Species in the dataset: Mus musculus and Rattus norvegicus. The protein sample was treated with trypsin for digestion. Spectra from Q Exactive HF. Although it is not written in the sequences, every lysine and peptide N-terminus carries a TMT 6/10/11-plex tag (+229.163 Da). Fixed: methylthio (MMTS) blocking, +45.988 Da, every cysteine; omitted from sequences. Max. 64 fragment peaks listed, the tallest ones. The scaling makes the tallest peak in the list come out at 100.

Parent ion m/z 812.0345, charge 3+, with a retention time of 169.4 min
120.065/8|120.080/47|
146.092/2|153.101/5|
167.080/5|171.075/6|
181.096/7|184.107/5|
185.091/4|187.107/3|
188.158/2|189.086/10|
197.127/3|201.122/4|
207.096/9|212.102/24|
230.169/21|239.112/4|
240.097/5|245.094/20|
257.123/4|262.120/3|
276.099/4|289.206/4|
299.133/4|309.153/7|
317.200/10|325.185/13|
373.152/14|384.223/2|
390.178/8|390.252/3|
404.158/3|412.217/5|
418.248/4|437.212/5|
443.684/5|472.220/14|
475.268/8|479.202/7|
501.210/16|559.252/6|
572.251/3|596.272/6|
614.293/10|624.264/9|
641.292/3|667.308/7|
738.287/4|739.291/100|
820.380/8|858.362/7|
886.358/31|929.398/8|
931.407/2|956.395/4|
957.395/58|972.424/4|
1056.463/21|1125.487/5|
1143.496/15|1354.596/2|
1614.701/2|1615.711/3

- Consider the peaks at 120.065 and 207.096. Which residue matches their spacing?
  The spacing of 87.031 matches serine (S), whose residue mass is 87.032.

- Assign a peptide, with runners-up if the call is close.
  STGCDFAVSPNLM(ox)PM(ox)QQIST (99%)

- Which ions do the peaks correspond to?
  y1 120.065
F immonium 120.080
int SP-H2O 167.080
int PN-CO 184.107
int SP 185.091
int VS 187.107
y2-H2O 189.086
int IS 201.122
y2 207.096
int PN 212.102
tag ion 230.169
int M(ox)P 245.094
int QQ 257.123
int M(ox)Q 276.099
a1 289.206
int SPN 299.133
b1 317.200
int PNL 325.185
int PM(ox)Q 373.152
a2 390.252
int M(ox)QQ 404.158
int SPNL 412.217
b2 418.248
int PNLM(ox) 472.220
b3 475.268
int PM(ox)QQ 501.210
a4 596.272
int PM(ox)QQI 614.293
b4 624.264
b5 739.291
y7 820.380
a6 858.362
b6 886.358
a7 929.398
b7 957.395
b8 1056.463
b9-H2O 1125.487
b9 1143.496
b11 1354.596
b13 1614.701
b13 13C 1615.711

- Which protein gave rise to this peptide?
  Succinyl-CoA:3-ketoacid coenzyme A transferase 1, mitochondrial (Oxct1, Q9D0K2, Mus musculus), residues 501 to 520 (other genes whose proteins hold it: 1).